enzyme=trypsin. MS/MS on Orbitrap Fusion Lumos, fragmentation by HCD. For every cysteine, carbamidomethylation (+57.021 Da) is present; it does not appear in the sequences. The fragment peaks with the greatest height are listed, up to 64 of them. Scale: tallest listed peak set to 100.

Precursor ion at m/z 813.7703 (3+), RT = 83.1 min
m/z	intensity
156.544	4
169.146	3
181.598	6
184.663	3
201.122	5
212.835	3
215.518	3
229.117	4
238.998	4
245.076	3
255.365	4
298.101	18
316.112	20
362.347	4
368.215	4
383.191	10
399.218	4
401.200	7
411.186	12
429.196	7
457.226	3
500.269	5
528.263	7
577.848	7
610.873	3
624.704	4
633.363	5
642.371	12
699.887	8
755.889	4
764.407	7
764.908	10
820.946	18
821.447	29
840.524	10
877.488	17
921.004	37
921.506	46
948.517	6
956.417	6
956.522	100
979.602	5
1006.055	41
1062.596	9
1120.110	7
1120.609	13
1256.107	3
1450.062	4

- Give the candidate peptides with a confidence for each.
  EADLVASLLEDESARPALSLLAR 0.99

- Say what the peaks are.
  {"y8": 840.524, "y11 2+ +SAR": 577.848, "y12 2+ +E": 642.371, "y13 2+ +D": 699.887, "y14 2+ +E": 764.407, "y15 2+ +L": 820.946, "y16 2+ +L": 877.488, "y17 2+ +S": 921.004, "y18 2+ +A": 956.522, "y19 2+ +V": 1006.055, "y20 2+ +L": 1062.596, "y21 2+ +D": 1120.110, "b3 +EAD": 316.112, "b4 +L": 429.196, "b5 +V": 528.263, "y9-NH3": 979.602, "y12-H2O 2+": 633.363, "y14-NH3 2+": 755.889, "b3-H2O": 298.101, "b4-H2O": 411.186, "a4": 401.200, "a5": 500.269, "int(SL)": 201.122, "int(DL)": 229.117, "int(ED)": 245.076, "int(ADLV)": 399.218, "y14 2+ 13C": 764.908, "y15 2+ 13C": 821.447, "y17 2+ 13C": 921.506, "y21 2+ 13C": 1120.609}

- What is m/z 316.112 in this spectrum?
  That's b3 at m/z 316.112, in other words the first 3 residues (EAD), charge 1+.